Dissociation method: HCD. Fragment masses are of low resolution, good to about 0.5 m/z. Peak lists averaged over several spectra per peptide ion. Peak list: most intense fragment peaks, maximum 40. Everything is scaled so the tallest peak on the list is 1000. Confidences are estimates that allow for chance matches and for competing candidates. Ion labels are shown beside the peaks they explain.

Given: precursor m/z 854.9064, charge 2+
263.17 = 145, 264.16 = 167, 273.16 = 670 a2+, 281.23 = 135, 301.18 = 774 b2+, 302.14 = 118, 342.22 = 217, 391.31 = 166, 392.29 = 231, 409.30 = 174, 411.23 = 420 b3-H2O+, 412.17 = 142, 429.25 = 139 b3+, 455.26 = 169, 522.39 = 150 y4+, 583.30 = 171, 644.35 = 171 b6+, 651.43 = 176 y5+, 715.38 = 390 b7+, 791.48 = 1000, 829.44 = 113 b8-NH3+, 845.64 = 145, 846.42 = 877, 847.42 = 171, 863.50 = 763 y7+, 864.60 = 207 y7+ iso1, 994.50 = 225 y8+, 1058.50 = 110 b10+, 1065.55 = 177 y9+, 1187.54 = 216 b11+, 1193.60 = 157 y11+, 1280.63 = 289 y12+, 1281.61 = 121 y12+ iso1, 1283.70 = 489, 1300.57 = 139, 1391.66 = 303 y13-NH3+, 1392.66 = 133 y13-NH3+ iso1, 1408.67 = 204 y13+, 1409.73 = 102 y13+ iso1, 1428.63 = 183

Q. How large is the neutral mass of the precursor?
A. Neutral mass = 2 × (m/z − 1.00728) = 1707.798 Da.

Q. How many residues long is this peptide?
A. 15 residues in total.

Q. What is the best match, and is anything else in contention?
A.
1. HYQSGAAMPDEL[+6.0201]QQK (prob. 99%)

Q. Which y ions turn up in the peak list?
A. y4, y5, y7, y8, y9, y11, y12 and y13.